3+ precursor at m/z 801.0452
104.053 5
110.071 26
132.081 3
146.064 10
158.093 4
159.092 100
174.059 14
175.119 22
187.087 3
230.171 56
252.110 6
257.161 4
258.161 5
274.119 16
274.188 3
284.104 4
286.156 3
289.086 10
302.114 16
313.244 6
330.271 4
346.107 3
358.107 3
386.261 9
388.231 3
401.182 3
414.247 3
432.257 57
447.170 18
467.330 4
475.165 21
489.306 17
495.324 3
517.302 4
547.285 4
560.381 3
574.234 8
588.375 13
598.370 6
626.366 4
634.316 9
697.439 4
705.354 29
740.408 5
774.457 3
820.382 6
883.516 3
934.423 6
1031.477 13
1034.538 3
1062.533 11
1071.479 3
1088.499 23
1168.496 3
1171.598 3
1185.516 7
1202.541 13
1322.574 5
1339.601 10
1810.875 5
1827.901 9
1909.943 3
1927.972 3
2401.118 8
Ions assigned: 159.09 [imm W], 432.26 [y4], 230.17 [cleaved tag], 705.35 [y7], 110.07 [imm H], 1088.50 [y11], 175.12 [y1], 475.17 [b3], 447.17 [a3], 489.31 [int(MK[+229.1629])], 274.12 [int(DW-CO)], 302.11 [int(DW)], 174.06 [b1], 588.38 [int(VMK[+229.1629])], 1031.48 [y10], 1202.54 [y12], 1062.53 [b6], 146.06 [a1], 289.09 [b2], 1339.60 [y13], 1827.90 [y15], 634.32 [y6], 2401.12 [parent], 574.23 [b4], 1185.52 [y12-NH3], 820.38 [y8], 252.11 [int(HN)], 934.42 [y9], 1322.57 [y13-NH3], 104.05 [imm M], 1810.88 [y15-NH3], 258.16 [int(WV-CO)], 740.41 [int(MK[+229.1629]HN)], 626.37 [int(MK[+229.1629]H)], 158.09 [y1-NH3], 467.33 [int(K[+229.1629]H-CO)], 547.29 [y5], 257.16 [y2-NH3], 1034.54 [a6], 274.19 [y2], 1071.48 [y11-NH3], 1909.94 [y16-NH3], 495.32 [int(K[+229.1629]H)], 286.16 [int(WV)], 401.18 [int(DWV)], 414.25 [y4-H2O], 774.46 [int(WVMK[+229.1629])]
Call: [+42.0106]-MDWVMK[+229.1629]HNGPNDASDGTVR
Estimated confidence: near certain
Close rivals: none in contention
Modified residues: acetylation on the N-terminus and a TMT 6/10/11-plex tag on K6
Elemental formula: C98[13C]4H158N29[15N]O33S2
Intensity explained: 91%
Protein: Heterogeneous nuclear ribonucleoprotein H3 (HNRNPH3, P31942)
Position in protein: 1-19
Species: Homo sapiens

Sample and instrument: organism=Homo sapiens. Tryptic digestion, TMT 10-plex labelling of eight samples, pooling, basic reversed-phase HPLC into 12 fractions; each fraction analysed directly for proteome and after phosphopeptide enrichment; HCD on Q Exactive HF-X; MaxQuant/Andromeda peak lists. Recorded for this sample: strain: iPSC line with NKX2-1 GFP and SFTPC tdTomato reporters; material: iPSC-derived alveolar epithelial type 2 cells; genotype: doxycycline-inducible KRAS G12D in AAVS1; extract: whole proteome; tmt mix: doxycycline vs vehicle. The digestion used trypsin. The instrument used was Q Exactive HF-X. Peaks come from MaxQuant's processed lists, in which most multiply charged fragments are given as 1+.